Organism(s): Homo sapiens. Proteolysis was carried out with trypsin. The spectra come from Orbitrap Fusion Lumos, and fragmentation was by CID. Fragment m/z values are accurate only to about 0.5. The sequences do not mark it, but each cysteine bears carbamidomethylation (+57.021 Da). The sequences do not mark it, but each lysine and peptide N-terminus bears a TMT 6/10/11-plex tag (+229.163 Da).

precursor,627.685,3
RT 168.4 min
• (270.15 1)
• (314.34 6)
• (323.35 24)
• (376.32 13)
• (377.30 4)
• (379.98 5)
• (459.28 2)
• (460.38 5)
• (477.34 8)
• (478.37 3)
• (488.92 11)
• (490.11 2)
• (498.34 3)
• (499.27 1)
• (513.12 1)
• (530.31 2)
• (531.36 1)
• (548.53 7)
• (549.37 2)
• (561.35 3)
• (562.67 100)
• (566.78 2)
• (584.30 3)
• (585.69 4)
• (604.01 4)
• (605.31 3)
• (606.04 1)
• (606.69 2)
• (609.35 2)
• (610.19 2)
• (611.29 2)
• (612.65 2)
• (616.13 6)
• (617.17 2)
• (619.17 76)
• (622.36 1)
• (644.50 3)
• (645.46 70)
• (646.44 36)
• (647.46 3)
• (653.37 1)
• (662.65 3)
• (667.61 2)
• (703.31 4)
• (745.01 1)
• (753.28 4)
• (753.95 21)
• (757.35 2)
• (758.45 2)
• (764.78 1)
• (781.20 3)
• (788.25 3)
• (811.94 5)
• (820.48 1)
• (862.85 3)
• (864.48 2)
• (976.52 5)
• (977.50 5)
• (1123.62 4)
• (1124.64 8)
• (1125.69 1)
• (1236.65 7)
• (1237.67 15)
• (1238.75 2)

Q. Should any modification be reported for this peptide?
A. Negative.

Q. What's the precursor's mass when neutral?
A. 1880.033 Da, obtained as 3 × (m/z − 1.00728).

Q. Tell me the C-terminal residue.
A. Lysine, K.

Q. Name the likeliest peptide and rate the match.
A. QAMEMVGFLPATK (0.99)

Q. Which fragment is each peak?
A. 323.35 is y(4)++; 376.32 is y(1); 377.30 is y(1) iso1; 379.98 is y(5)++; 477.34 is y(2); 478.37 is y(2) iso1; 488.92 is b(7)++; 548.53 is y(3); 549.37 is y(3) iso1; 562.67 is b(8)++; 619.17 is b(9)++; 645.46 is y(4); 646.44 is y(4) iso1; 820.48 is b(5); 976.52 is b(7); 1123.62 is b(8); 1236.65 is b(9)